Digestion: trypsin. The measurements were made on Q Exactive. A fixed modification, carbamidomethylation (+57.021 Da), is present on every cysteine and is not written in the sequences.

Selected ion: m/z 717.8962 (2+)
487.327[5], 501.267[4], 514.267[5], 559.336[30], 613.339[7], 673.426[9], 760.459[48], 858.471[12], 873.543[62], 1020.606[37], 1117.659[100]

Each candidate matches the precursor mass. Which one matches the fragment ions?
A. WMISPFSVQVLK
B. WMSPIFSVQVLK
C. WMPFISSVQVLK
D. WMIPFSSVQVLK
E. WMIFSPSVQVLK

WMPFISSVQVLK, option C.

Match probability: 99%
Peak annotations: 487.33 y4, 559.34 y10^2+, 673.43 y6, 760.46 y7, 873.54 y8, 1020.61 y9, 1117.66 y10